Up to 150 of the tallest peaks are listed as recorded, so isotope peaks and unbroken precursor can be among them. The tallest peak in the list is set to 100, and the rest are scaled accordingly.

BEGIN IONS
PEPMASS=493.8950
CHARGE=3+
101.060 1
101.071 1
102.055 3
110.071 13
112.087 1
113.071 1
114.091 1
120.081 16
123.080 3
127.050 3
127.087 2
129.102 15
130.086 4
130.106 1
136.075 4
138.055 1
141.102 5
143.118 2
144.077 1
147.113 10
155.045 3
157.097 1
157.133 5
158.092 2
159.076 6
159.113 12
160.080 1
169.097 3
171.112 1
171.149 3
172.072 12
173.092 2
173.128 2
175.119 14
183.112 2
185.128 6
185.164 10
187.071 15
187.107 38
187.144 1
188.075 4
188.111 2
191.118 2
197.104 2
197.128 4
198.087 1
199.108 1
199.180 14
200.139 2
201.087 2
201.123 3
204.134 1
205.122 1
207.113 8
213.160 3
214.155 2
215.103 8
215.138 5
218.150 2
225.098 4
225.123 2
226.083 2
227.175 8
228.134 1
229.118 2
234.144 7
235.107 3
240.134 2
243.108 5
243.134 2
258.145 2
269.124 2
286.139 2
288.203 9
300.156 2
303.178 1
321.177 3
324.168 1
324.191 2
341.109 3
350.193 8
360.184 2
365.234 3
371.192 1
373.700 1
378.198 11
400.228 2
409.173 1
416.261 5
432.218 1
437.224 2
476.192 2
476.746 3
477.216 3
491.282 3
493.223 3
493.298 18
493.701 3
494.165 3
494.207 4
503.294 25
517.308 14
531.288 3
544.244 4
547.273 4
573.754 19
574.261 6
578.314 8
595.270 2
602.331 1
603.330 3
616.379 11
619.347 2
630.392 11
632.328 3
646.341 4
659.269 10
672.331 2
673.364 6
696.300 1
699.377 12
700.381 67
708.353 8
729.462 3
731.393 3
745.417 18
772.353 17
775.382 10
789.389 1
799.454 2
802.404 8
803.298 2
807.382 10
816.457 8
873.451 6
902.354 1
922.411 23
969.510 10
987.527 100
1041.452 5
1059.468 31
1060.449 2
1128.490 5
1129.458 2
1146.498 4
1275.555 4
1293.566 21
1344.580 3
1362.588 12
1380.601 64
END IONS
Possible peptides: {"VSFSHN(+0.98)NDSLGSSK": "95%"}
Modifications: deamidation on N6; Theoretical neutral mass: 1478.6638 Da; Mass error: -0.4 ppm; Backbone bonds with an ion: 12 of 13; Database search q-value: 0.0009; Precursor neutral mass: 1478.663 Da; Order not fixed by the main ion series: N7-D8
Marked peaks: [(1380.60, "y13"), (187.11, "b2"), (1059.47, "y10"), (922.41, "y9"), (1293.57, "y12"), (573.75, "y11++"), (120.08, "immonium F"), (129.10, "y1-H2O"), (110.07, "immonium H"), (159.11, "a2"), (1362.59, "y13-H2O"), (378.20, "y4"), (147.11, "y1"), (807.38, "y8"), (578.31, "y6"), (234.14, "y2"), (574.26, "y11++ M+1"), (1128.49, "y11-H2O"), (1041.45, "y10-H2O"), (130.09, "y1-NH3"), (1146.50, "y11"), (1275.56, "y12-H2O"), (491.28, "y5"), (169.10, "b2-H2O"), (321.18, "y3"), (240.13, "internal-SLG-H2O"), (258.15, "internal-SLG"), (188.11, "b2 M+1"), (360.18, "y4-H2O"), (902.35, "b8"), (130.11, "y1-H2O M+1")]

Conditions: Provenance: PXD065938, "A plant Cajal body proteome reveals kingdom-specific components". Sample from Nicotiana benthamiana. Conditions of this sample: material: leaf nuclear fractions and isolated Cajal bodies; extract: fluorescence-activated sorted nuclei and particles, crosslink reversed; method: label-free, Orbitrap Exploris 480, top20 HCD; pooled peak list. Proteins were proteolysed with trypsin. These are deconvoluted peaks, so an ion of higher charge, the precursor included, can appear at its 1+ m/z.